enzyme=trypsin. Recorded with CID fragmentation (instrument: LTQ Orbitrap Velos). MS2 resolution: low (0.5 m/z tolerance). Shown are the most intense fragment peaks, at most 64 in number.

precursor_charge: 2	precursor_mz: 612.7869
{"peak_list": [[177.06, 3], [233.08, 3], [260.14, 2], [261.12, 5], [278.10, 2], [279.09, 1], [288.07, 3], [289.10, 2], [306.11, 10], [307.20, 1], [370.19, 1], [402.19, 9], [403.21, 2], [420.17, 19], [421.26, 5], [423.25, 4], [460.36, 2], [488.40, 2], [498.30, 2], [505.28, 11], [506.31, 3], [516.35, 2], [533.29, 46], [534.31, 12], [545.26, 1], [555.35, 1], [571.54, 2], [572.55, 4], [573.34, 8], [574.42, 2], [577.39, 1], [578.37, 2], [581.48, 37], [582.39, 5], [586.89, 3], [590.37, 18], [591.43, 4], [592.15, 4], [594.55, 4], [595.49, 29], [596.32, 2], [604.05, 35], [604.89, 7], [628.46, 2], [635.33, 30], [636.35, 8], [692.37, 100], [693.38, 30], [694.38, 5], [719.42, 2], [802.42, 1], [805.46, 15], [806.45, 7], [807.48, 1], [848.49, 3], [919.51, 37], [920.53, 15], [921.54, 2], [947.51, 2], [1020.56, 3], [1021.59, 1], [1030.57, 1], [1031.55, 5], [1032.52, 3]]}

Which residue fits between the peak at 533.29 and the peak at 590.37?
The step is 57.08; glycine (G) has residue mass 57.02 and matches it.

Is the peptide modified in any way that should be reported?
Yes, record carbamidomethylation on the N-terminus and oxidation on M9.

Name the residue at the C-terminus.
Arginine (R).

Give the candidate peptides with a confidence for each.
(cam)-FTNIGPDTM(ox)R
Assignment confidence: fairly high, 85%

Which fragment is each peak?
177.06 a1+; 288.07 b2-H2O+; 306.11 b2+; 402.19 b3-H2O+; 420.17 b3+; 421.26 b3+ M+1; 423.25 y3+; 505.28 a4+; 516.35 b4-NH3+; 533.29 b4+; 534.31 b4+ M+1; 573.34 b5-NH3+; 574.42 b5-NH3+ M+1; 590.37 b5+; 591.43 b5+ M+1; 604.05 parent-H2O++; 635.33 y5+; 636.35 y5+ M+1; 692.37 y6+; 693.38 y6+ M+1; 802.42 b7+; 805.46 y7+; 806.45 y7+ M+1; 919.51 y8+; 920.53 y8+ M+1; 1020.56 y9+; 1021.59 y9+ M+1

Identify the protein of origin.
Fibronectin (FN1, P02751), residues 1366 to 1375.

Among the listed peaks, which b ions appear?
b2, b3, b4, b5 and b7.

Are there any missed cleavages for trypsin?
Missed sites: 0.